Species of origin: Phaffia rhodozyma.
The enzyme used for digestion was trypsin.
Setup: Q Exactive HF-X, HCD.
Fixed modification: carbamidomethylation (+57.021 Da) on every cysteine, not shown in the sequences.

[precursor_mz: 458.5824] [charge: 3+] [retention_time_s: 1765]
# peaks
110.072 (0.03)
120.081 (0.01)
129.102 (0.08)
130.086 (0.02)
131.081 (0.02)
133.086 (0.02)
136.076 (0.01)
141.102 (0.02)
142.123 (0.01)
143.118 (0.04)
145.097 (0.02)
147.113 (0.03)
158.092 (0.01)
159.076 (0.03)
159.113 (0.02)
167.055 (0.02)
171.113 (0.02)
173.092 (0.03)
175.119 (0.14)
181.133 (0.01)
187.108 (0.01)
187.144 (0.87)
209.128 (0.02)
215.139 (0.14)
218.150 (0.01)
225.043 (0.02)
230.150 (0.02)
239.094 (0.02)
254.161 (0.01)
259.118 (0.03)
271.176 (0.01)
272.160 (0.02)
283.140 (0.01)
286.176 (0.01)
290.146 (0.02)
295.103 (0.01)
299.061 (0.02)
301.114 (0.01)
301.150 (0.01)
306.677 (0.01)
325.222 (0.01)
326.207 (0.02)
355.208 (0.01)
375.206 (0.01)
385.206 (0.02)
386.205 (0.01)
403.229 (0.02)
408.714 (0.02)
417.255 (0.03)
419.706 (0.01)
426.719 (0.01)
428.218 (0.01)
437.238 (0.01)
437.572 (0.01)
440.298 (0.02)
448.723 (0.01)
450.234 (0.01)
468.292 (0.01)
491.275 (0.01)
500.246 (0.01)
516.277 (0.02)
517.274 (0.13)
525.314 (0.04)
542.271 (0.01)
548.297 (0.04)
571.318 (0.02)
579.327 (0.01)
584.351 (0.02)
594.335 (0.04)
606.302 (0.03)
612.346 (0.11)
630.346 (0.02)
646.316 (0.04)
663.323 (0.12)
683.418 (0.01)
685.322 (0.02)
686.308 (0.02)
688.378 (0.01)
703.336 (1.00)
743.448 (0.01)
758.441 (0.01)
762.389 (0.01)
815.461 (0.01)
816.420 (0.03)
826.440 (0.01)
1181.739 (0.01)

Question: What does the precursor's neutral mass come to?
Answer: Neutral mass = 3 × (m/z − 1.00728) = 1372.725 Da.

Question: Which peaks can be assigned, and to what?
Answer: 175.119 (y1 +R) | 417.255 (y2 +K[GG]) | 548.297 (y3 +M) | 663.323 (y4 +D) | 762.389 (y5 +V) | 254.161 (b2 +RP) | 355.208 (b3 +T) | 468.292 (b4 +L) | 525.314 (b5 +G) | 612.346 (b6 +S) | 306.677 (b6²⁺) | 826.440 (b8 +VD) | 158.092 (y1-NH3) | 594.335 (b6-H2O) | 440.298 (a4) | 584.351 (a6)

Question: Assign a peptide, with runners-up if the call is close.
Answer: RPTLGSVDMK[GG]R
How sure: 0.99
Probably co-isolated: TLGENLDR, charge 2, m/z 459.24; its peaks: 215.139 (b2) | 272.160 (b3) | 290.146 (y2) | 403.229 (y3) | 517.274 (y4) | 646.316 (y5) | 703.336 (y6) | 816.420 (y7)